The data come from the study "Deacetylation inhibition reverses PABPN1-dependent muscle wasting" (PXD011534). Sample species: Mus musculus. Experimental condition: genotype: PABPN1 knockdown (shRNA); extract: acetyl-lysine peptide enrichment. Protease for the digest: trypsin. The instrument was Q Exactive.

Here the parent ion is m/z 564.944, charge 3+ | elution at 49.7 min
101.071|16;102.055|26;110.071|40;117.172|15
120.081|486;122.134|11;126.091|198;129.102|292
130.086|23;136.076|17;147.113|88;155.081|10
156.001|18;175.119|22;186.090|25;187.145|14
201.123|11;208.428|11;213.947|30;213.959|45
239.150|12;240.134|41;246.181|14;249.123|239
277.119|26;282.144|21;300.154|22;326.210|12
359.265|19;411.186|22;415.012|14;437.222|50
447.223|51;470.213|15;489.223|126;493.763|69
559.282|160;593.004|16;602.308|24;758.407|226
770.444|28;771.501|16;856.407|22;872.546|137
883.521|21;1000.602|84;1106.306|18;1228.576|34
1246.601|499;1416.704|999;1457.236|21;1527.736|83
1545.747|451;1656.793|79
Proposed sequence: FEK[+42.0106]EMIDRIPC[+57.0215]GR (99%)
PTMs: acetylation on K3 and carbamidomethylation on C11
Calculated monoisotopic mass: 1691.8123 Da
Matched intensity: 75%
Cleavages seen: 10 of 12
Protein match: 2,4-dienoyl-CoA reductase [(3E)-enoyl-CoA-producing], mitochondrial (Decr1, Q9CQ62)
Location: 258-270
Species: Mus musculus
Observed mass: 1691.810 Da
Order taken from the database: P10-G12
Annotated peaks: 1416.704 -> y11; 1246.601 -> y10; 120.081 -> imm. F; 1545.747 -> y12; 249.123 -> a2; 758.407 -> y6; 126.091 -> imm. K(ac)-NH3; 559.282 -> y9 2+; 489.223 -> y4; 1527.736 -> y12-H2O; 493.763 -> y8 2+; 447.223 -> b3; 437.222 -> y7 2+; 277.119 -> b2; 102.055 -> imm. E; 602.308 -> y5; 300.154 -> internal-EK[+42.0106]; 856.407 -> y7-NH3; 175.119 -> y1; 282.144 -> internal-EK[+42.0106]-H2O